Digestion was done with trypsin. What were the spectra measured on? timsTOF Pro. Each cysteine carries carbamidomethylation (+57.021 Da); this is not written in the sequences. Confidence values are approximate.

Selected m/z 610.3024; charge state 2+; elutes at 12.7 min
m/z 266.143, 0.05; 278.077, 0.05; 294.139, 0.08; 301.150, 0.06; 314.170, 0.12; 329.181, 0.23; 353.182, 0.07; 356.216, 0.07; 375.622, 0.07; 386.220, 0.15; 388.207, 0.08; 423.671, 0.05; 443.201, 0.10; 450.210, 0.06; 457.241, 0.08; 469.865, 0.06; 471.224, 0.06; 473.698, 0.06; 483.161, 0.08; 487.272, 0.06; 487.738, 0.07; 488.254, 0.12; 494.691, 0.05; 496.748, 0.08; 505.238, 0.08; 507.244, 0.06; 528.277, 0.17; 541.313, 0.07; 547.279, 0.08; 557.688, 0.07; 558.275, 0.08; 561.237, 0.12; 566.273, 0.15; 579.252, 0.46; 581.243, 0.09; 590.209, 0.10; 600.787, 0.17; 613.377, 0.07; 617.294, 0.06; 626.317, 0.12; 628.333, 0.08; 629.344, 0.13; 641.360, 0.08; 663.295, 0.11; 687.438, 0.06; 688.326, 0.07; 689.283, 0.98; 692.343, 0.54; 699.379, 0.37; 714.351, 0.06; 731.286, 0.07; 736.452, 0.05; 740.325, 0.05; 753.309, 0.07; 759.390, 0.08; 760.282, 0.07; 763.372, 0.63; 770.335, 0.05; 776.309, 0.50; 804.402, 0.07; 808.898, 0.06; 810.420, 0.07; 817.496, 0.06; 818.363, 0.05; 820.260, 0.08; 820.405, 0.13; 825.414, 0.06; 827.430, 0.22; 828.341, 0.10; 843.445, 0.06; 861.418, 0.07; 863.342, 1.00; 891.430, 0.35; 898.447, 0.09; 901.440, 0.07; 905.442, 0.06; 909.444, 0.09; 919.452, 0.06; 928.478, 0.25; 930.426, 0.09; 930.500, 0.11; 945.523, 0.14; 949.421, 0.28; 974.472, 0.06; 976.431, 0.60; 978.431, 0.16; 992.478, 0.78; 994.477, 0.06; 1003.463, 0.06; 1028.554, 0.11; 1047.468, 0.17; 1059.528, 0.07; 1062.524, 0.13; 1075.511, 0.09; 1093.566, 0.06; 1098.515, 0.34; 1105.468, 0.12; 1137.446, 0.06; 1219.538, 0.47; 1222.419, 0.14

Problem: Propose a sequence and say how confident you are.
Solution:
* NITQAIEQM(ox)R, confident

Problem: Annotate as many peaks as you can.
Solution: 450.210 y3+, 579.252 y4+, 692.343 y5+, 763.372 y6+, 891.430 y7+, 992.478 y8+, 496.748 y8++, 329.181 b3+, 457.241 b4+, 528.277 b5+, 641.360 b6+, 898.447 b8+, 561.237 y4-H2O+, 699.379 y6-CH4SO+, 827.430 y7-CH4SO+, 928.478 y8-CH4SO+, 974.472 y8-H2O+, 487.738 y8-H2O++, 301.150 int. TQA, 314.170 int. AIE

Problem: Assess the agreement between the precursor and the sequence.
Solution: Error in ppm: -10.2 (calculated m/z 610.3086).

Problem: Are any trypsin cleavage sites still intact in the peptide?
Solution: There are none.

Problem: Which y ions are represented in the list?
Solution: y3, y4, y5, y6, y7 and y8.

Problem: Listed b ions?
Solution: b3, b4, b5, b6 and b8.